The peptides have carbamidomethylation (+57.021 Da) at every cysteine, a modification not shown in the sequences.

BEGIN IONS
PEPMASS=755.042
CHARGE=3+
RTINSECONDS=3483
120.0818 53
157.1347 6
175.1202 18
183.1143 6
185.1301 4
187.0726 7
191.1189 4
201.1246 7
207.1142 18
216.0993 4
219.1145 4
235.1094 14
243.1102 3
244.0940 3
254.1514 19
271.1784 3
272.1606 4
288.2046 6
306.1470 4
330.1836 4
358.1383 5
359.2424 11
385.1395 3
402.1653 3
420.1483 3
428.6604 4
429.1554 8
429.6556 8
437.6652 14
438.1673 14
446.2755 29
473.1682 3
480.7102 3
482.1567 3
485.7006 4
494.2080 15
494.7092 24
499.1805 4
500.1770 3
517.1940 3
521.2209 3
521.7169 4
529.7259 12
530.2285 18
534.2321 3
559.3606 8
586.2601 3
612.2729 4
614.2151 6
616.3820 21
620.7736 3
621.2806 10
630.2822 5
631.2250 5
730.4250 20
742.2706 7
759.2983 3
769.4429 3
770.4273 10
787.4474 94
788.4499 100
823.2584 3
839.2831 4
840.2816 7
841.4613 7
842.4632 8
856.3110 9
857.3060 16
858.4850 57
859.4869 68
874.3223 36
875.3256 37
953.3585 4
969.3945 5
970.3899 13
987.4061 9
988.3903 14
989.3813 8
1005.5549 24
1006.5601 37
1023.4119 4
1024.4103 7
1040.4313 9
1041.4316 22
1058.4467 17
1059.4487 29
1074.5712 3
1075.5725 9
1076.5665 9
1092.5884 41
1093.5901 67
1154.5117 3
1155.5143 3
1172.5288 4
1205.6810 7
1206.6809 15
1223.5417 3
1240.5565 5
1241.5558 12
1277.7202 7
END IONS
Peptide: QSGEDNQDLAISFAGNGLSALR - 0.99
Modified residues: none; Stretches of unproven order: Q1-S2, G3-E4, N6-Q7
Peaks accounted for:
mz,ion
120.0818,immonium F
157.1347,int LA-CO
175.1202,y1
183.1143,int IS-H2O
185.1301,int LA
187.0726,int GE
191.1189,int FA-CO
201.1246,int IS
207.1142,int SF-CO
216.0993,b2
219.1145,int FA
235.1094,int SF
243.1102,int NQ
244.0940,int QD
254.1514,int AIS-H2O
271.1784,y2-NH3
272.1606,int AIS
288.2046,y2
306.1470,int SFA
358.1383,int DNQ
359.2424,y3
385.1395,b4-NH3
402.1653,b4
446.2755,y4
473.1682,int DNQD
499.1805,b5-H2O
517.1940,b5
559.3606,y5
614.2151,b6-NH3
616.3820,y6
730.4250,y7
742.2706,b7-NH3
759.2983,b7
769.4429,y8-H2O
770.4273,y8-NH3
787.4474,y8
841.4613,y9-NH3
856.3110,b8-H2O
858.4850,y9
874.3223,b8
875.3256,b8 iso1
969.3945,b9-H2O
970.3899,b9-NH3
987.4061,b9
1005.5549,y10
1040.4313,b10-H2O
1058.4467,b10
1074.5712,y11-H2O
1092.5884,y11
1154.5117,b11-NH3
1155.5143,b11-NH3 iso1
1205.6810,y12
1240.5565,b12-H2O

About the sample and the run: The origin of the sample is Homo sapiens. The sample was digested using trypsin. Precursors were fragmented using HCD.